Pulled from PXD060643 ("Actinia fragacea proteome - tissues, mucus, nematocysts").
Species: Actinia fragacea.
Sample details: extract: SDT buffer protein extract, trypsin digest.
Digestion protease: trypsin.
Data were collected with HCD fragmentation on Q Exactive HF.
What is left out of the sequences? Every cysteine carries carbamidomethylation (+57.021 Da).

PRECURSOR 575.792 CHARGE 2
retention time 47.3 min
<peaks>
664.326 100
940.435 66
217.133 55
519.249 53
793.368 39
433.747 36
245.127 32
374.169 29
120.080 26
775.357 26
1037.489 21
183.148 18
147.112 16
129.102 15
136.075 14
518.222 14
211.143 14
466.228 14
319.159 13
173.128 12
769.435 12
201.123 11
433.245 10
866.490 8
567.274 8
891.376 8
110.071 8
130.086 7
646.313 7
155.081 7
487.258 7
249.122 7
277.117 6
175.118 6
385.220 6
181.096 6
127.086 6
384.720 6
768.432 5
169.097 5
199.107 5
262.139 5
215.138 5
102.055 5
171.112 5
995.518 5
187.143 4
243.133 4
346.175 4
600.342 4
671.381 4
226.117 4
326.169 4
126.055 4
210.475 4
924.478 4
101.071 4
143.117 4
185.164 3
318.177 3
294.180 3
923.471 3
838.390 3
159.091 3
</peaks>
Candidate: LPFDMSEAIK
Estimated confidence: confident
Runners-up: n/a
Mods: none
Theoretical neutral mass: 1149.5740 Da
Intensity explained: 38%
Backbone bonds with an ion: 5 of 9
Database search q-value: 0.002
Protein match: Uncharacterized protein LOC116292684 (LOC116292684, A0A6P8HHL7)
Location: 648-657
Precursor neutral mass: 1149.569 Da
Cleavage: one end was not made by the enzyme
Order not shown by the fragments: D4-A8
Peaks accounted for: 102.055: Imm-E | 120.080: Imm-F | 129.102: y1-H2O | 130.086: y1-NH3 | 147.112: y1 | 183.148: a2 | 211.143: b2 | 519.249: y9++ | 567.274: prec-NH3++ | 775.357: y7-H2O | 793.368: y7 | 891.376: b8 | 940.435: y8 | 1037.489: y9